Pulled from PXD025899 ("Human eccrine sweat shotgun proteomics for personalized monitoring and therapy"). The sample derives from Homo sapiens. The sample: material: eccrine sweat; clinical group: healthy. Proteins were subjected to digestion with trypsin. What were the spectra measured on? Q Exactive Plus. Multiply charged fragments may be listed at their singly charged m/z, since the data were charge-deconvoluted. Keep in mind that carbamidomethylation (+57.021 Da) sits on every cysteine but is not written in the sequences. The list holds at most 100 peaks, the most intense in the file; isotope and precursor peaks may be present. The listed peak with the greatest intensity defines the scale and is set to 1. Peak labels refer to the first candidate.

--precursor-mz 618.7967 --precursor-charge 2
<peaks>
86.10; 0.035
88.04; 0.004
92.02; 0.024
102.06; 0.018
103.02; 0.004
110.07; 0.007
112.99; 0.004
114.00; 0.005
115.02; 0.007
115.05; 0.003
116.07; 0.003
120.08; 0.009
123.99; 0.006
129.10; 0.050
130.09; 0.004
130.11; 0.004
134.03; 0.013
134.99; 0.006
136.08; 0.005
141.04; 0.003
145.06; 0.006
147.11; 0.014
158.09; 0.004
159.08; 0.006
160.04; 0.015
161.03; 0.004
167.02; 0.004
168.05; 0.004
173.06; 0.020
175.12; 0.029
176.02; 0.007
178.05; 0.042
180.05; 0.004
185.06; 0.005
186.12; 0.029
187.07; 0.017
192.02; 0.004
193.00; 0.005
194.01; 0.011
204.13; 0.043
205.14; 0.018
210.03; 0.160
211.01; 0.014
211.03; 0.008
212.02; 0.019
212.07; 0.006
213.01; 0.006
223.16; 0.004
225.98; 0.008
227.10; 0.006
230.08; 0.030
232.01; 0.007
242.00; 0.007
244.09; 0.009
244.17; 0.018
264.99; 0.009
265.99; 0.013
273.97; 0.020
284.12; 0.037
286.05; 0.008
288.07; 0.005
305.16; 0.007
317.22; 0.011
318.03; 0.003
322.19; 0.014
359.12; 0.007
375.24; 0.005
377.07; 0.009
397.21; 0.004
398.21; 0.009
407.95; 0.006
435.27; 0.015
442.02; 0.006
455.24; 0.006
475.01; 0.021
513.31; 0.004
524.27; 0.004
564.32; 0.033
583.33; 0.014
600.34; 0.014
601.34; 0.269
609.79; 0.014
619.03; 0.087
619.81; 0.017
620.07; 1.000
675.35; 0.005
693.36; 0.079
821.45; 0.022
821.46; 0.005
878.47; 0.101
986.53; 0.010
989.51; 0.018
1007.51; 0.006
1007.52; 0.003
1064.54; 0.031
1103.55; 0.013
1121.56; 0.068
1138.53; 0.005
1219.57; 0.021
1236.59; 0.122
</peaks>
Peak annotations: 175.12 [y1 +R]; 322.19 [y2 +F]; 435.27 [y3 +I]; 564.32 [y4 +E]; 158.09 [y1-NH3]; 305.16 [y2-NH3]; 185.06 [b2-NH3]; 609.79 [parent-H2O++]; 1236.59 [parent]; 86.10 [immonium L/I]; 102.06 [immonium E]; 120.08 [immonium F]
Possible sequences:
1. SNEPSSAEIFR (90%)
Chemical formula: C52H81N15O20
Error: +0.5 ppm
Matched intensity: 10%
Backbone bonds with an ion: 4 of 10
Organism: Homo sapiens
Neutral mass: 1235.579 Da